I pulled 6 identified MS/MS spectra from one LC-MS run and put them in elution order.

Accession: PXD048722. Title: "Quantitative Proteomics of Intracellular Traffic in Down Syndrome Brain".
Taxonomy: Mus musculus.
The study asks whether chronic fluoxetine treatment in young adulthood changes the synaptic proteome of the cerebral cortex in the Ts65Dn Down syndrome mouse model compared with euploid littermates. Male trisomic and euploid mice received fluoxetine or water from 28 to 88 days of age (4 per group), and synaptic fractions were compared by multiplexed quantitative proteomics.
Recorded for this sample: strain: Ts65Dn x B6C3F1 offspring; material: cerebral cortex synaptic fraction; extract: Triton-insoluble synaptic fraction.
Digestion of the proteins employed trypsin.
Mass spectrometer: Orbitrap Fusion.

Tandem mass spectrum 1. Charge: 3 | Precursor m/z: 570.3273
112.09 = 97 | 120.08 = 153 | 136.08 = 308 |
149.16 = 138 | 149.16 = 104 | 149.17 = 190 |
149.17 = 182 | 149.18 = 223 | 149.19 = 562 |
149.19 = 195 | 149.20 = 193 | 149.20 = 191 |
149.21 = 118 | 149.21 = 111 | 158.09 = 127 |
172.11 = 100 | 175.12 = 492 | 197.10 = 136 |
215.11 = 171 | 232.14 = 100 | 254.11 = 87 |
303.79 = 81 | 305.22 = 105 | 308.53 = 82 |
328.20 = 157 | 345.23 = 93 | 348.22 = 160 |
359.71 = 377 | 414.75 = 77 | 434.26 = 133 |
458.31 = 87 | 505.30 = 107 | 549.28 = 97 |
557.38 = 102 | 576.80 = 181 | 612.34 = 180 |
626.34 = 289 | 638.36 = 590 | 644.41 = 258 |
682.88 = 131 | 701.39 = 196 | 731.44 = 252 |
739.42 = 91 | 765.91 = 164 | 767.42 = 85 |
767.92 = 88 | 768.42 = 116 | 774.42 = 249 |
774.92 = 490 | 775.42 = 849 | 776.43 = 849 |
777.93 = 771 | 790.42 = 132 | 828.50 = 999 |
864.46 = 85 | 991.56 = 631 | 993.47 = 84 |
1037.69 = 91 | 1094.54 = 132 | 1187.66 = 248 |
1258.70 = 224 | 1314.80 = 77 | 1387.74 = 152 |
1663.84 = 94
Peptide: [+304.2071]-EAGRYPSSVLLGR, probability 99%
Calculated mass: 1707.9593 Da
Protein: Reticulon-3 (Rtn3, Q9ES97)
Ions assigned: 828.50 -> y8 | 991.56 -> y9 | 638.36 -> y12++ | 175.12 -> y1 | 359.71 -> b4++ | 136.08 -> imm(Y) | 626.34 -> b9++ | 644.41 -> y6 | 731.44 -> y7 | 1187.66 -> y11-NH3 | 1258.70 -> y12-NH3 | 701.39 -> b4-NH3 | 576.80 -> b8++ | 215.11 -> y2-NH3 | 328.20 -> y3-NH3 | 434.26 -> b1 | 682.88 -> b10++ | 158.09 -> y1-NH3 | 505.30 -> b2 | 305.22 -> whole tag | 557.38 -> y5 | 232.14 -> y2 | 112.09 -> imm(R-NH3) | 345.23 -> y3 | 739.42 -> b11++ | 458.31 -> y4 | 864.46 -> b5-NH3 | 414.75 -> y8++

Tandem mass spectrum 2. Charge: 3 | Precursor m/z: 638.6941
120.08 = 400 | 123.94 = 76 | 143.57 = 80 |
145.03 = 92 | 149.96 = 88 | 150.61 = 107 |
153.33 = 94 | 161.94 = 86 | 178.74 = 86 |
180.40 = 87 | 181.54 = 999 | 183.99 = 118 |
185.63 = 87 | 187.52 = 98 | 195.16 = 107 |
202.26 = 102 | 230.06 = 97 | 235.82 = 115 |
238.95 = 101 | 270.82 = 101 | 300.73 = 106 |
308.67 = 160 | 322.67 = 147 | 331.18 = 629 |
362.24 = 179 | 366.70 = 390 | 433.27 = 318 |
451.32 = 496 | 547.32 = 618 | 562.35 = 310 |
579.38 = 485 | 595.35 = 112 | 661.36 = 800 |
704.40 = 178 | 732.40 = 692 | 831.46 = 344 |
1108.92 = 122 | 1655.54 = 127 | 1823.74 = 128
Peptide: [+304.2071]-GANNAVFSGNVQK[+304.2071], probability 99%
Calculated mass: 1913.0616 Da
Protein: BTB domain containing 8 (Btbd8, Q3TEG0)
Ions assigned: 661.36 -> b4 | 732.40 -> b5 | 547.32 -> b3 | 451.32 -> y1 | 579.38 -> y2 | 120.08 -> imm(F) | 831.46 -> b6 | 433.27 -> b2 | 562.35 -> y2-NH3 | 362.24 -> b1 | 704.40 -> a5

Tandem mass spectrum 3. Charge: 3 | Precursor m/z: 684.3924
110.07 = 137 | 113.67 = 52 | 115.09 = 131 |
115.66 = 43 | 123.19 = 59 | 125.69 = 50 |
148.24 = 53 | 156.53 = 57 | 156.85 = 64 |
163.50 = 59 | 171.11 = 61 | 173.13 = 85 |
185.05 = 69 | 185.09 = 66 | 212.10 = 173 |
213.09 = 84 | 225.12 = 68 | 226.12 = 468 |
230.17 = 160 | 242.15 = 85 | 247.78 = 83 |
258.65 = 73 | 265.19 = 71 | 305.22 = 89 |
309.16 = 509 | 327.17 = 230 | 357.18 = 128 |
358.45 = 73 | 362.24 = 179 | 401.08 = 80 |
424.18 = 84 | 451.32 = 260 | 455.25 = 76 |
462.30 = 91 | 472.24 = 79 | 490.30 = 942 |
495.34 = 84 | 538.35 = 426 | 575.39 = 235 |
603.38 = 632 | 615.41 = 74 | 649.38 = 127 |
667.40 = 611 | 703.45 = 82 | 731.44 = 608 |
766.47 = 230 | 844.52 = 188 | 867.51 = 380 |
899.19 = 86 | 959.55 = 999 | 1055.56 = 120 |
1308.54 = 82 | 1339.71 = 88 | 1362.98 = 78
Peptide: [+304.2071]-GQIQLDPQTVESK[+304.2071], probability 99%
Calculated mass: 2050.1556 Da
Protein: Active breakpoint cluster region-related protein (Abr, Q5SSL4)
Ions assigned: 959.55 -> b6 | 490.30 -> b2 | 603.38 -> b3 | 667.40 -> y3 | 731.44 -> b4 | 309.16 -> internal PQT-H2O | 226.12 -> internal PQ | 538.35 -> y2 | 867.51 -> y5 | 451.32 -> y1 | 575.39 -> a3 | 766.47 -> y4 | 327.17 -> internal PQT | 844.52 -> b5 | 362.24 -> b1 | 357.18 -> internal QLD | 649.38 -> y3-H2O | 462.30 -> a2 | 305.22 -> whole tag | 242.15 -> internal QI | 213.09 -> internal DP | 703.45 -> a4 | 185.09 -> internal DP-CO

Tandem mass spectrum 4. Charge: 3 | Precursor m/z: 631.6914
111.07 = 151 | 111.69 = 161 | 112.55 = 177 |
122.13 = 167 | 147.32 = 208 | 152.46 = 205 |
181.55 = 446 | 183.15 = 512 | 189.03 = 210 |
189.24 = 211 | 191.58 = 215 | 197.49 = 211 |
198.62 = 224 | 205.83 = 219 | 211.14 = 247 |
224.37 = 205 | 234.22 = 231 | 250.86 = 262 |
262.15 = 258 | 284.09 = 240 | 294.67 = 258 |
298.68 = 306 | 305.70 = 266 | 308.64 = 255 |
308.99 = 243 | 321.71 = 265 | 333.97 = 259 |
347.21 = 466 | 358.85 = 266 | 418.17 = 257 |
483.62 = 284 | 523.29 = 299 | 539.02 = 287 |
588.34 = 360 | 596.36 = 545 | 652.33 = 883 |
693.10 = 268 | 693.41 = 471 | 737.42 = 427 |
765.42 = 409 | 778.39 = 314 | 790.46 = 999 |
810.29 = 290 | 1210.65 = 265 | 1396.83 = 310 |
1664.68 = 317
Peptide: [+304.2071]-AM[+15.9949]EIPLQPPPPVQR, probability 90%
Calculated mass: 1892.0514 Da
Protein: Golgi reassembly-stacking protein 1 (Gorasp1, Q91X51)
Ions assigned: 790.46 -> y7 | 652.33 -> b3 | 596.36 -> y5 | 693.41 -> y6 | 347.21 -> y6++ | 737.42 -> a4 | 765.42 -> b4 | 588.34 -> b3-CH4SO | 298.68 -> y5++ | 523.29 -> b2

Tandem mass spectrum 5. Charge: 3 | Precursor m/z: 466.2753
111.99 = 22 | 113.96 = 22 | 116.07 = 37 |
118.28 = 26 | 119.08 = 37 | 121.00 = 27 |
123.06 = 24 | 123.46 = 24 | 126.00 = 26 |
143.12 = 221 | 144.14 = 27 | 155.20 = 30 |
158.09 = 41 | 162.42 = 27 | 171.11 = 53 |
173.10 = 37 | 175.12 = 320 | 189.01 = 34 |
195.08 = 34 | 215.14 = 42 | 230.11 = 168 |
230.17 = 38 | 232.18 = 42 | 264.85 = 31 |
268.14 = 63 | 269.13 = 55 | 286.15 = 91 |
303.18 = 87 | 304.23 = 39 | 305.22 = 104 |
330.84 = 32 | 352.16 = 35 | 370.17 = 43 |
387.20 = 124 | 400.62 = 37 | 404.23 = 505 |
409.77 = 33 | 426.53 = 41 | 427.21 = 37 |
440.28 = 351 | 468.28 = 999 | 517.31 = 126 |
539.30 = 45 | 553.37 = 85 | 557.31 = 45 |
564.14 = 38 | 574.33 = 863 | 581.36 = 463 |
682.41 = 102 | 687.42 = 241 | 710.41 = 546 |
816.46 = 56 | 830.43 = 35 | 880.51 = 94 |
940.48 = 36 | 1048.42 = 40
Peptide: [+304.2071]-YLELGITQR, probability 99%
Calculated mass: 1395.8047 Da
Protein: Protein bassoon (Bsn, O88737)
Ions assigned: 468.28 -> b1 | 574.33 -> y5 | 710.41 -> b3 | 404.23 -> y3 | 581.36 -> b2 | 440.28 -> a1 | 175.12 -> y1 | 687.42 -> y6 | 143.12 -> internal LG-CO | 230.11 -> internal TQ | 517.31 -> y4 | 387.20 -> y3-NH3 | 305.22 -> whole tag | 682.41 -> a3 | 880.51 -> b5 | 286.15 -> y2-NH3 | 303.18 -> y2 | 553.37 -> a2 | 816.46 -> y7 | 171.11 -> internal LG | 557.31 -> y5-NH3 | 215.14 -> internal IT | 158.09 -> y1-NH3

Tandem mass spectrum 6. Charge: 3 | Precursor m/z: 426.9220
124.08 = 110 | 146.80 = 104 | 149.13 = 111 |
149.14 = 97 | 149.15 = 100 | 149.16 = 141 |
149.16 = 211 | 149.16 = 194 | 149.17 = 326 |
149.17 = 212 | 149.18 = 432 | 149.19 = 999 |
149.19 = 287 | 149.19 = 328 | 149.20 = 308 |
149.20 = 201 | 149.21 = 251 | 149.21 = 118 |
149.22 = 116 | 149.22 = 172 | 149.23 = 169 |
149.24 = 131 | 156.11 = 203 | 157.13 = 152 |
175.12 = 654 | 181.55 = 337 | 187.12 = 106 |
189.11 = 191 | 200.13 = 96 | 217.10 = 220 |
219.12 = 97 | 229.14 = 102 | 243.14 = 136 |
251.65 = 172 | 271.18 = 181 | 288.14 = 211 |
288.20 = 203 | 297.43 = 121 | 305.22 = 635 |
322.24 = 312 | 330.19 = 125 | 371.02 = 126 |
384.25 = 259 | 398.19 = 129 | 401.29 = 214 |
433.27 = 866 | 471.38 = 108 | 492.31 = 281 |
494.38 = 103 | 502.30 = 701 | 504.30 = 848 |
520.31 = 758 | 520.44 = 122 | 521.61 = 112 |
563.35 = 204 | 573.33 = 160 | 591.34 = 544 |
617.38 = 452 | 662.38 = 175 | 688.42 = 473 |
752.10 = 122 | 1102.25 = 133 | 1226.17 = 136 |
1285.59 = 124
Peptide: [+304.2071]-QSAALCLLR, probability 99%
Calculated mass: 1277.7450 Da
Ions assigned: 433.27 -> b1 | 504.30 -> y4 | 520.31 -> b2 | 502.30 -> b2-H2O | 175.12 -> y1 | 305.22 -> whole tag | 591.34 -> b3 | 688.42 -> y6 | 617.38 -> y5 | 492.31 -> a2 | 217.10 -> internal LC | 401.29 -> y3 | 288.14 -> internal ALC | 563.35 -> a3 | 288.20 -> y2 | 189.11 -> internal LC-CO | 271.18 -> y2-NH3 | 662.38 -> b4 | 573.33 -> b3-H2O | 330.19 -> internal LCL